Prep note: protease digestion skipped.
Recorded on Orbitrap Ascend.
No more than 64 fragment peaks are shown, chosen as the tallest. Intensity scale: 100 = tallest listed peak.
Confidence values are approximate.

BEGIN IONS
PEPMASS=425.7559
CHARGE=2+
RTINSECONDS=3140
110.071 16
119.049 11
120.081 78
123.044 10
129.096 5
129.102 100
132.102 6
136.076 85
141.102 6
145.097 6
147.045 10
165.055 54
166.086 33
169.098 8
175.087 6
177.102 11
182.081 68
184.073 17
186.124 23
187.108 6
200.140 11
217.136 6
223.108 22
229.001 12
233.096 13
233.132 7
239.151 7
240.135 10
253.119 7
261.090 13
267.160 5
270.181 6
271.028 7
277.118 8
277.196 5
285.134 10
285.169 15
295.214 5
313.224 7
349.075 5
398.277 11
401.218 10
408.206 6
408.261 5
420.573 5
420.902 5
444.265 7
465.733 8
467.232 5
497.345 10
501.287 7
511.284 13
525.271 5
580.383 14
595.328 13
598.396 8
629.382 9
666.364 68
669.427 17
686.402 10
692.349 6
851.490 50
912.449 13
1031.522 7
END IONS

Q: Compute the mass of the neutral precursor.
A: 849.497 Da, which is the difference m/z − 1.00728 multiplied by 2.

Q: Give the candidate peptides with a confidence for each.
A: KGIVVTAY
Est. probability: 0.99

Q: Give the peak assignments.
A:
ion	m/z
Imm-Y	136.08
b2-NH3	169.10
y1	182.08
b2	186.12
y2	253.12
int. GIV	270.18
b4	398.28
b5	497.35
b6-H2O	580.38
b6	598.40
b7	669.43
Further peaks fit a co-eluting peptide: GKAKLMGF, charge 2, m/z 426.24; its peaks: y1 166.09, y2 223.11, y4 467.23, y5 595.33, b6 629.38, y6 666.36, b7 686.40